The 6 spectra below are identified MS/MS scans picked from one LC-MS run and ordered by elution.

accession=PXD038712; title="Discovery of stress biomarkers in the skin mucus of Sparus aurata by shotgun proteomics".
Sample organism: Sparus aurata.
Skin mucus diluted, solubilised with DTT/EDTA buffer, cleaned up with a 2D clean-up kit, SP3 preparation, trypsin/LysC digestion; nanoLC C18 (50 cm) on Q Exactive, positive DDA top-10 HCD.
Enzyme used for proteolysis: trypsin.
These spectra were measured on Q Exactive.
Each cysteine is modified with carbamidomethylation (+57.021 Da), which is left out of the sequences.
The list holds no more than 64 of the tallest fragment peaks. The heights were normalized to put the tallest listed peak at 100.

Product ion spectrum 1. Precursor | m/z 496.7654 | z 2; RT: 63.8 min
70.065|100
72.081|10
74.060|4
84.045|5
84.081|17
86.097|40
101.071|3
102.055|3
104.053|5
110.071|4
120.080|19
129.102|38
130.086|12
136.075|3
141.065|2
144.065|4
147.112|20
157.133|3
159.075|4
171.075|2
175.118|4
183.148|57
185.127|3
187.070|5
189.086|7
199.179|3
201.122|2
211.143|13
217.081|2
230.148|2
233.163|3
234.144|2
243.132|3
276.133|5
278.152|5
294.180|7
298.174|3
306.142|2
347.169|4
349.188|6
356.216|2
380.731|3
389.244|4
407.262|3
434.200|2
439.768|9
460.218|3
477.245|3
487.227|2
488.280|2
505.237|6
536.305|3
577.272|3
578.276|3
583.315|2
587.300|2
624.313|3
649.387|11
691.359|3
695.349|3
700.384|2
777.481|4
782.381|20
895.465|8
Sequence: PLSAFQAMK
P(correct): 99%
Mods: none | Monoisotopic mass: 991.5161 Da | Precursor mass error: +0.2 ppm | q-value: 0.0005 | From protein: Desmoplakin b (LOC115591463, A0A671W225)
Peak assignments:
70.065|100 imm. P
72.081|10 ?
74.060|4 ?
84.045|5 imm. Q-NH3
84.081|17 imm. K-NH3
86.097|40 imm. L/I
101.071|3 imm. Q
102.055|3 ?
104.053|5 imm. M
110.071|4 ?
120.080|19 imm. F
129.102|38 y1-H2O
130.086|12 y1-NH3
136.075|3 ?
141.065|2 internal SA-H2O
144.065|4 ?
147.112|20 y1
157.133|3 ?
159.075|4 internal SA
171.075|2 ?
175.118|4 ?
183.148|57 a2
185.127|3 ?
187.070|5 ?
189.086|7 ?
199.179|3 ?
201.122|2 internal LS
211.143|13 b2
217.081|2 ?
230.148|2 ?
233.163|3 ?
234.144|2 ?
243.132|3 ?
276.133|5 internal FQ
278.152|5 y2
294.180|7 ?
298.174|3 b3
306.142|2 internal SAF
347.169|4 internal AFQ
349.188|6 y3
356.216|2 ?
380.731|3 ?
389.244|4 ?
407.262|3 ?
434.200|2 internal SAFQ
439.768|9 ?
460.218|3 y4-NH3
477.245|3 y4
487.227|2 ?
488.280|2 ?
505.237|6 ?
536.305|3 ?
577.272|3 ?
578.276|3 ?
583.315|2 ?
587.300|2 ?
624.313|3 y5
649.387|11 ?
691.359|3 ?
695.349|3 y6
700.384|2 ?
777.481|4 ?
782.381|20 y7
895.465|8 y8

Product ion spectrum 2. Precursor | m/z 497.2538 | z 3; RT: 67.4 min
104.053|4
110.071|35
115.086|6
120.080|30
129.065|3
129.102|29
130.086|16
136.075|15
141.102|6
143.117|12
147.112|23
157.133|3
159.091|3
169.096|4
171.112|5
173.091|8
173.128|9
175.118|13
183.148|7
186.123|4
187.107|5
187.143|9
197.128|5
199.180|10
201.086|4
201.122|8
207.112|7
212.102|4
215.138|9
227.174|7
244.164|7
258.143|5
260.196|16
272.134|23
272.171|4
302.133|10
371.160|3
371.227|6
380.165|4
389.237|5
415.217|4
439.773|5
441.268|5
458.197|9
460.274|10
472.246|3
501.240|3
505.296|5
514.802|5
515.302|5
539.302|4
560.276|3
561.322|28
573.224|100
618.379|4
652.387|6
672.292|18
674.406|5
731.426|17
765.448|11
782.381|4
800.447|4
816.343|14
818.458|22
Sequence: RN[Deamidated]GEDVSGLTAELK
P(correct): 99%
Mods: deamidation on N2 | Monoisotopic mass: 1488.7420 Da | Precursor mass error: -1.6 ppm | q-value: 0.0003 | From protein: Glutathione S-transferase omega (GSTO1, A0A671WJM6)
Peak assignments:
104.053|4 ?
110.071|35 ?
115.086|6 ?
120.080|30 ?
129.065|3 ?
129.102|29 y1-H2O
130.086|16 y1-NH3
136.075|15 ?
141.102|6 ?
143.117|12 internal GL-CO
147.112|23 y1
157.133|3 ?
159.091|3 ?
169.096|4 internal VS-H2O
171.112|5 internal GL
173.091|8 internal TA
173.128|9 ?
175.118|13 ?
183.148|7 ?
186.123|4 ?
187.107|5 internal VS
187.143|9 internal LT-CO
197.128|5 internal LT-H2O
199.180|10 ?
201.086|4 internal AE
201.122|8 ?
207.112|7 ?
212.102|4 ?
215.138|9 internal LT
227.174|7 ?
244.164|7 ?
258.143|5 internal SGL
260.196|16 y2
272.134|23 b2
272.171|4 ?
302.133|10 internal DVS
371.160|3 b7-H2O^2
371.227|6 y3-H2O
380.165|4 b7^2
389.237|5 y3
415.217|4 internal LTAE
439.773|5 ?
441.268|5 ?
458.197|9 b4
460.274|10 y4
472.246|3 ?
501.240|3 ?
505.296|5 ?
514.802|5 ?
515.302|5 ?
539.302|4 ?
560.276|3 ?
561.322|28 y5
573.224|100 b5
618.379|4 ?
652.387|6 ?
672.292|18 b6
674.406|5 y6
731.426|17 y7
765.448|11 ?
782.381|4 ?
800.447|4 y8-H2O
816.343|14 b8
818.458|22 y8

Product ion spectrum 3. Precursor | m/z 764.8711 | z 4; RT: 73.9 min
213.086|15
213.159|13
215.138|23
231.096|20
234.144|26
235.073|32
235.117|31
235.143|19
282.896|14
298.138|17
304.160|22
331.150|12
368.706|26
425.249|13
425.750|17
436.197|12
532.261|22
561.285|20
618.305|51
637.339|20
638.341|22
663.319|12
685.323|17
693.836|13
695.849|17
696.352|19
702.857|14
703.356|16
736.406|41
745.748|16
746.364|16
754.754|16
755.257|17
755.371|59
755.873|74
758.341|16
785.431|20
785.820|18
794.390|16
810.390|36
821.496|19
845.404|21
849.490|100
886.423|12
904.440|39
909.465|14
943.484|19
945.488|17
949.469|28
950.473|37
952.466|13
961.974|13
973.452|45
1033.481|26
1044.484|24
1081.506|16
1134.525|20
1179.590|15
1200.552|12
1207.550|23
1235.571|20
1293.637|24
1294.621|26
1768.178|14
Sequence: LRHTEVLPAEEESESLTTEGTQGPTESK via the M+1 peak
P(correct): 90%
Mods: none | Monoisotopic mass: 3054.4629 Da | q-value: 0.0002 | From protein: Enhancer of mRNA-decapping protein 4 (EDC4, A0A671V9L7)
Peak assignments:
213.086|15 ?
213.159|13 ?
215.138|23 ?
231.096|20 ?
234.144|26 y2
235.073|32 ?
235.117|31 ?
235.143|19 ?
282.896|14 ?
298.138|17 internal PAE
304.160|22 ?
331.150|12 ?
368.706|26 b6^2
425.249|13 b7^2
425.750|17 b7^2+i
436.197|12 ?
532.261|22 ?
561.285|20 y5
618.305|51 y6
637.339|20 b5
638.341|22 b11^2
663.319|12 ?
685.323|17 ?
693.836|13 ?
695.849|17 ?
696.352|19 ?
702.857|14 b12^2
703.356|16 b12^2+i
736.406|41 b6
745.748|16 ?
746.364|16 y7
754.754|16 ?
755.257|17 ?
755.371|59 ?
755.873|74 ?
758.341|16 ?
785.431|20 ?
785.820|18 ?
794.390|16 ?
810.390|36 ?
821.496|19 a7
845.404|21 b15-H2O^2
849.490|100 b7
886.423|12 y9-H2O
904.440|39 y9
909.465|14 ?
943.484|19 ?
945.488|17 ?
949.469|28 ?
950.473|37 ?
952.466|13 b17-H2O^2
961.974|13 ?
973.452|45 ?
1033.481|26 y10
1044.484|24 ?
1081.506|16 ?
1134.525|20 y11
1179.590|15 ?
1200.552|12 ?
1207.550|23 ?
1235.571|20 y12
1293.637|24 ?
1294.621|26 ?
1768.178|14 ?

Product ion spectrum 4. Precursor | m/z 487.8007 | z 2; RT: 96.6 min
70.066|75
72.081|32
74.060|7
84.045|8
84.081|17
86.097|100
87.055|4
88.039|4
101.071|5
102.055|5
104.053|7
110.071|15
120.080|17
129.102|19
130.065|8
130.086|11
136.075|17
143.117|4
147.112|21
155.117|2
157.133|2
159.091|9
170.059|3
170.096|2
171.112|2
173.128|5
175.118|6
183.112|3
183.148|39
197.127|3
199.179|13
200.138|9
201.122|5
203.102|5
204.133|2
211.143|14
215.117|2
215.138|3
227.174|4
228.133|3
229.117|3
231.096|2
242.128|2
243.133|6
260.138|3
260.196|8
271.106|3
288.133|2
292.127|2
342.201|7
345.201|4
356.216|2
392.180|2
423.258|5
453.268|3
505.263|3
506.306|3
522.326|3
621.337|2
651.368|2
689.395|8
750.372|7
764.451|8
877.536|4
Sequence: PILEVYLK
P(correct): 99%
Mods: none | Monoisotopic mass: 973.5848 Da | Precursor mass error: +2.1 ppm | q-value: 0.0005 | From protein: Rapunzel (rpz, A0A671W1X8)
Peak assignments:
70.066|75 imm. P
72.081|32 imm. V
74.060|7 ?
84.045|8 imm. E-H2O
84.081|17 imm. K-NH3
86.097|100 imm. L/I
87.055|4 ?
88.039|4 ?
101.071|5 ?
102.055|5 imm. E
104.053|7 ?
110.071|15 ?
120.080|17 ?
129.102|19 y1-H2O
130.065|8 ?
130.086|11 y1-NH3
136.075|17 imm. Y
143.117|4 ?
147.112|21 y1
155.117|2 ?
157.133|2 ?
159.091|9 ?
170.059|3 ?
170.096|2 ?
171.112|2 ?
173.128|5 ?
175.118|6 ?
183.112|3 ?
183.148|39 a2
197.127|3 ?
199.179|13 internal IL-CO
200.138|9 ?
201.122|5 internal EV-CO
203.102|5 ?
204.133|2 ?
211.143|14 b2
215.117|2 ?
215.138|3 internal LE-CO
227.174|4 internal IL
228.133|3 ?
229.117|3 internal EV
231.096|2 ?
242.128|2 ?
243.133|6 internal LE
260.138|3 ?
260.196|8 y2
271.106|3 ?
288.133|2 ?
292.127|2 ?
342.201|7 internal LEV
345.201|4 ?
356.216|2 internal ILE
392.180|2 internal EVY
423.258|5 y3
453.268|3 b4
505.263|3 internal LEVY
506.306|3 ?
522.326|3 y4
621.337|2 ?
651.368|2 y5
689.395|8 ?
750.372|7 ?
764.451|8 y6
877.536|4 y7

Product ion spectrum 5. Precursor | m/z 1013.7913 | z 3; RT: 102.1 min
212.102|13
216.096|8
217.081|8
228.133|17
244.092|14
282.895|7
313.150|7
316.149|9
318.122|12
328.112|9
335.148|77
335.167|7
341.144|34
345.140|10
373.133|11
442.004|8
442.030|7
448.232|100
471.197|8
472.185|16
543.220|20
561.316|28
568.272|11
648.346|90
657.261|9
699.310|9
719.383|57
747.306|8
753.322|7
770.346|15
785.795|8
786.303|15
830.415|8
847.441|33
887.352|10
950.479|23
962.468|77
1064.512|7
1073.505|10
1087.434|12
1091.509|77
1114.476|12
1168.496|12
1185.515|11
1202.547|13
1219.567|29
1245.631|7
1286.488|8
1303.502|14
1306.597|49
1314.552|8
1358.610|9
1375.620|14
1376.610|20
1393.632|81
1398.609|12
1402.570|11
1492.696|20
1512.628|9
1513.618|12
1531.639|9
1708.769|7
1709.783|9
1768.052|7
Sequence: NLPNEM[Oxidation]ANETAESEVSSQEDQASIICR via the M+1 peak
P(correct): 85%
Alternatives: NLPNEM[Oxidation]AN[Deamidated]ETAESEVSSQEDQASIICR (confidence 5%)
The extra dalton could be deamidation or an isotope peak.
Mods: oxidation on M6 | Monoisotopic mass: 3037.3241 Da | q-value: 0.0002 | From protein: Crystallin beta-gamma domain containing 1a (crybg1a, A0A671W128)
Peak assignments under the best match:
212.102|13 internal PN
216.096|8 internal SQ
217.081|8 internal ES
228.133|17 b2
244.092|14 internal NE
282.895|7 ?
313.150|7 ?
316.149|9 internal SEV
318.122|12 y2-NH3
328.112|9 ?
335.148|77 y2
335.167|7 ?
341.144|34 internal PNE
345.140|10 internal NET
373.133|11 internal QED
442.004|8 ?
442.030|7 ?
448.232|100 y3
471.197|8 ?
472.185|16 ?
543.220|20 ?
561.316|28 y4
568.272|11 b5
648.346|90 y5
657.261|9 ?
699.310|9 ?
719.383|57 y6
747.306|8 ?
753.322|7 ?
770.346|15 ?
785.795|8 ?
786.303|15 ?
830.415|8 y7-NH3
847.441|33 y7
887.352|10 ?
950.479|23 ?
962.468|77 y8
1064.512|7 ?
1073.505|10 y9-H2O
1087.434|12 ?
1091.509|77 y9
1114.476|12 ?
1168.496|12 ?
1185.515|11 ?
1202.547|13 y10-NH3
1219.567|29 y10
1245.631|7 ?
1286.488|8 ?
1303.502|14 ?
1306.597|49 y11
1314.552|8 ?
1358.610|9 ?
1375.620|14 y12-H2O
1376.610|20 y12-NH3
1393.632|81 y12
1398.609|12 ?
1402.570|11 ?
1492.696|20 y13
1512.628|9 ?
1513.618|12 ?
1531.639|9 ?
1708.769|7 y15
1709.783|9 y15+i
1768.052|7 ?

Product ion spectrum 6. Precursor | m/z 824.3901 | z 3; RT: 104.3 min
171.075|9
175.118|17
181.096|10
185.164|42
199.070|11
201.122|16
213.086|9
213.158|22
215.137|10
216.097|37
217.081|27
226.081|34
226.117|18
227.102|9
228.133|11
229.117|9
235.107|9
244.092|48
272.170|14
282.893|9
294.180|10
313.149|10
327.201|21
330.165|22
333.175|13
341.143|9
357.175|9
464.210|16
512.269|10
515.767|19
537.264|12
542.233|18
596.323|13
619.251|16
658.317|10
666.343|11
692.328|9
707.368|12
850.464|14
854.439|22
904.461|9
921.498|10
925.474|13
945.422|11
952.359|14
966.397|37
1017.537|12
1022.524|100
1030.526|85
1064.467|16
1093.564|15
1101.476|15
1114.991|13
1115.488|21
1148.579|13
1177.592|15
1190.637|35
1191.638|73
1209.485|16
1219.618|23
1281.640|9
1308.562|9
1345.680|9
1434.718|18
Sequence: PGASTGASAGTSSSASTAPAFGLGDAFK
P(correct): 90%
Mods: none | Monoisotopic mass: 2470.1612 Da | Precursor mass error: -5.2 ppm | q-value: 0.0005 | From protein: Nuclear pore complex protein Nup153 (ptdss1b, A0A671U210)
Peak assignments:
171.075|9 ?
175.118|17 ?
181.096|10 ?
185.164|42 ?
199.070|11 ?
201.122|16 ?
213.086|9 ?
213.158|22 ?
215.137|10 ?
216.097|37 internal GAS
217.081|27 ?
226.081|34 ?
226.117|18 b3
227.102|9 ?
228.133|11 internal GLG
229.117|9 ?
235.107|9 ?
244.092|48 internal GDA
272.170|14 ?
282.893|9 ?
294.180|10 y2
313.149|10 b4
327.201|21 ?
330.165|22 ?
333.175|13 ?
341.143|9 ?
357.175|9 internal STAP
464.210|16 ?
512.269|10 ?
515.767|19 ?
537.264|12 y5
542.233|18 ?
596.323|13 ?
619.251|16 ?
658.317|10 ?
666.343|11 ?
692.328|9 ?
707.368|12 y7
850.464|14 ?
854.439|22 y8
904.461|9 ?
921.498|10 ?
925.474|13 y9
945.422|11 b12
952.359|14 ?
966.397|37 ?
1017.537|12 ?
1022.524|100 y10
1030.526|85 ?
1064.467|16 ?
1093.564|15 y11
1101.476|15 b14-H2O
1114.991|13 ?
1115.488|21 ?
1148.579|13 ?
1177.592|15 y12-NH3
1190.637|35 ?
1191.638|73 ?
1209.485|16 ?
1219.618|23 ?
1281.640|9 y13
1308.562|9 ?
1345.680|9 ?
1434.718|18 ?